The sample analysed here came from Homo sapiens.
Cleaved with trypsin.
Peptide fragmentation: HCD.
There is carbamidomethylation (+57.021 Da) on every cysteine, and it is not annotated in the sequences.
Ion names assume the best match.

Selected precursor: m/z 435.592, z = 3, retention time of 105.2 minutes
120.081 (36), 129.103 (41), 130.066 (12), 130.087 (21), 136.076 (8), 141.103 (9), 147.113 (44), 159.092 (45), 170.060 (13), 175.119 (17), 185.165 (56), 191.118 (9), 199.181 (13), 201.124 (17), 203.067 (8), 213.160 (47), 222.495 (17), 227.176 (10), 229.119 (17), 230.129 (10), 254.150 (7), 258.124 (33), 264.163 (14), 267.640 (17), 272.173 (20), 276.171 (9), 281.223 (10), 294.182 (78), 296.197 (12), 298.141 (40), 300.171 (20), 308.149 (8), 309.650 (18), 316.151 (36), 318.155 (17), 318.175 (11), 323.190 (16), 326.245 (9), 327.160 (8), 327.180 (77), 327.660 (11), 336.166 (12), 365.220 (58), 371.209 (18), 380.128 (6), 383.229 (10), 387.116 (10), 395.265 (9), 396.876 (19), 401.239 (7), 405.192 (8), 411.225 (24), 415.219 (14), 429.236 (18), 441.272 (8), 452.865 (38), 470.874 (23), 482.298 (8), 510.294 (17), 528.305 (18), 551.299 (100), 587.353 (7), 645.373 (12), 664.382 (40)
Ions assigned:
mz,ion
147.11,y1
294.18,y2
365.22,y3
551.30,y4
664.38,y5
327.18,y8+++
213.16,b2
326.25,b3
441.27,b4
528.31,b5
129.10,y1-H2O
130.09,y1-NH3
276.17,y2-H2O
267.64,y4-NH3++
510.29,b5-H2O
185.17,a2
199.18,internal-II-CO
201.12,internal-SI
203.07,internal-DS
227.18,internal-II
229.12,internal-LD
230.13,internal-WA-CO
258.12,internal-WA
298.14,internal-LDS-H2O
300.17,internal-IW
316.15,internal-LDS
371.21,internal-IWA
405.19,internal-WAF
415.22,internal-VLDS
429.24,internal-LDSI
120.08,immonium F
159.09,immonium W
Suggested sequence: LVLDSIIWAFK (99%)
Mods: none
Molecular formula: C65H101N13O15
Species: Homo sapiens
Observed mass: 1303.754 Da